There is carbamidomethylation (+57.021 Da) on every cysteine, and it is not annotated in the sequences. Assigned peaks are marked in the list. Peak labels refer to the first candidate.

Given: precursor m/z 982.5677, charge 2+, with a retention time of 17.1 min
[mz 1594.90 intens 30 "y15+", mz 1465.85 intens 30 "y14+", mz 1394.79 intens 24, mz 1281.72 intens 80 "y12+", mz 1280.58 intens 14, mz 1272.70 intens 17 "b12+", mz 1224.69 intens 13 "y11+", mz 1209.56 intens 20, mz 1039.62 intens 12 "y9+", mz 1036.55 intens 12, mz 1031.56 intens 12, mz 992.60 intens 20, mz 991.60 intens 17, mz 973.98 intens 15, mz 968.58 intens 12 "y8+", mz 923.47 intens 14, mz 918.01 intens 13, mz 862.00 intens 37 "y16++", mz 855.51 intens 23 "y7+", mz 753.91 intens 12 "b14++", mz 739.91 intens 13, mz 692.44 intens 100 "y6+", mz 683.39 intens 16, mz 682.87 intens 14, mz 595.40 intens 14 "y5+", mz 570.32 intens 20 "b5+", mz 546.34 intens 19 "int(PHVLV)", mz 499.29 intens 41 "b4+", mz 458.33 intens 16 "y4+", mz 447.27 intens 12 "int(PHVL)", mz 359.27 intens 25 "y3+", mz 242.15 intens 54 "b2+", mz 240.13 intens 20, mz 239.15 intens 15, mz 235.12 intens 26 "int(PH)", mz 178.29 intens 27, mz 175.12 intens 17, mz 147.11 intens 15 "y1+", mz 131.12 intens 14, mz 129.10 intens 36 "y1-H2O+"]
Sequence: IQKEALGGQALYPHVLVK 0.99
Modifications: none; Molecular formula: C91H150N24O24; Calculated monoisotopic mass: 1963.1255 Da; Share of listed intensity explained: 68%; Bond coverage: 14 of 17; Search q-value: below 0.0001; Source protein: Heterogeneous nuclear ribonucleoprotein U-like protein 1 (Hnrnpul1, Q8VDM6); Organism: Mus musculus; Neutral mass: 1963.121 Da; Order taken from the database: I1-Q2, G8-Q9, L16-V17

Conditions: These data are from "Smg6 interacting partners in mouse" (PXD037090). Organism of origin: Mus musculus. The sample: material: chromatoid body from testis; genotype: control (Smg6 floxed, Ngn3-Cre negative); extract: DDX4 immunoprecipitation (chromatoid body isolation). Proteolysis: trypsin. The instrument in this experiment was LTQ Orbitrap Elite; ions were fragmented by HCD.